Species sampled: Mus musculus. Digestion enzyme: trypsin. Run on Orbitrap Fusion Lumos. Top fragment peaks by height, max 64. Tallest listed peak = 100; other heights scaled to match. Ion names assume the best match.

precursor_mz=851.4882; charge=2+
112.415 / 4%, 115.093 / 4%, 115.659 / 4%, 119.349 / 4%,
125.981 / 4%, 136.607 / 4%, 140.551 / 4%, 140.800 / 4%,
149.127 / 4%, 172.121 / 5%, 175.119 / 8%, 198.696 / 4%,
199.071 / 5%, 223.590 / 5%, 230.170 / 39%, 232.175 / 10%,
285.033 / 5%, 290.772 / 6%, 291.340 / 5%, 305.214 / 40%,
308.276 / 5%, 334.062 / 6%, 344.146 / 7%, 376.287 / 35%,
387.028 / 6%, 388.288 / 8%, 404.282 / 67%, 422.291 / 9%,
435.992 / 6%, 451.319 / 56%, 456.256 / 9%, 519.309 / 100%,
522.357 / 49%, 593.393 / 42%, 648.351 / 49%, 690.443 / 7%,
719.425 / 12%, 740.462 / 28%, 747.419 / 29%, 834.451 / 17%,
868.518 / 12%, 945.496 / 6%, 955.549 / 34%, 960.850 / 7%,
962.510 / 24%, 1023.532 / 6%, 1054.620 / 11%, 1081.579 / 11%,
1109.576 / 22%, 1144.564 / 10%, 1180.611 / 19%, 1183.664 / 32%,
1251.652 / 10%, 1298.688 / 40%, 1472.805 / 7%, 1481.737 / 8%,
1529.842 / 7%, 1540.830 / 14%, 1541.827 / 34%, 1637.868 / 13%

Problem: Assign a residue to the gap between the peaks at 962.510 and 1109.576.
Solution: The interval measures 147.066 and matches phenylalanine (F), residue mass 147.068.

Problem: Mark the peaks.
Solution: 305.214 [whole tag], 344.146 [internal N[Deamidated]EV], 376.287 [a(1)], 404.282 [b(1)], 451.319 [y(1)], 519.309 [b(2)], 522.357 [y(2)], 593.393 [y(3)], 648.351 [b(3)], 719.425 [a(4)], 740.462 [y(4)], 747.419 [b(4)], 834.451 [b(5)], 868.518 [y(5)], 955.549 [y(6)], 962.510 [b(6)], 1054.620 [y(7)], 1081.579 [a(7)], 1109.576 [b(7)], 1180.611 [b(8)], 1183.664 [y(8)], 1251.652 [b(9)], 1298.688 [y(9)]

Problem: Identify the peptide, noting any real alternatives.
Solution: [TMTpro]-VN[Deamidated]EVSQFAAK[TMTpro]
Confidence: 99%
Lower-ranked matches: none

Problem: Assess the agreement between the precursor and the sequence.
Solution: theoretical_mz=851.4870; error=+1.4 ppm.